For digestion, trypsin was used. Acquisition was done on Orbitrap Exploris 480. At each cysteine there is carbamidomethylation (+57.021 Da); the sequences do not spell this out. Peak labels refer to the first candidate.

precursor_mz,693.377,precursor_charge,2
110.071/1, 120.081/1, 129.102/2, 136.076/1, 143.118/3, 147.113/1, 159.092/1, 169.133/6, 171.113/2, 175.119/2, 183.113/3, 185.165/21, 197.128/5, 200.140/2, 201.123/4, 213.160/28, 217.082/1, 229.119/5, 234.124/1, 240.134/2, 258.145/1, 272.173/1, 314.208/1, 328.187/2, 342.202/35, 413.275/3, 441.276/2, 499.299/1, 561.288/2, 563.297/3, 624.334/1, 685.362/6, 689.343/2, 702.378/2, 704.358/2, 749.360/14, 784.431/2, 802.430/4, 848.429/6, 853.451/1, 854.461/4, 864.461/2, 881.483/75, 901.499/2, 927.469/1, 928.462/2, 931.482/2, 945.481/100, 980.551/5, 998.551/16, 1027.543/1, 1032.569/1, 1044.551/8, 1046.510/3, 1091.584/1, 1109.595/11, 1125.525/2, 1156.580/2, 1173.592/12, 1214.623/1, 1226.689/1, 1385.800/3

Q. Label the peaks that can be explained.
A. y1 175.119 | y5 563.297 | y7 749.360 | y8 848.429 | y9 945.481 | y10 1044.551 | y11 1173.592 | b2 213.160 | b3 342.202 | y5-CH4SO 499.299 | y7-CH4SO 685.362 | y8-CH4SO 784.431 | y9-CH4SO 881.483 | y9-H2O 927.469 | y9-NH3 928.462 | y10-CH4SO 980.551 | y11-CH4SO 1109.595 | a2 185.165 | a3 314.208 | int(IG-CO) 143.118 | int(VP-CO) 169.133 | int(IG) 171.113 | int(VP) 197.128 | int(VE-CO) 201.123 | int(VE) 229.119 | int(VEV) 328.187

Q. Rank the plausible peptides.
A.
1. IVEVPVGEAM[+15.9949]IGR | firm

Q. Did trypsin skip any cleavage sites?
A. Zero missed sites.

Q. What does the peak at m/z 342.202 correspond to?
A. Identity of m/z 342.202: b3 - the first 3 residues (IVE), charge 1+.

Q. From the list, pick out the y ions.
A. y1, y5, y7, y8, y9, y10 and y11.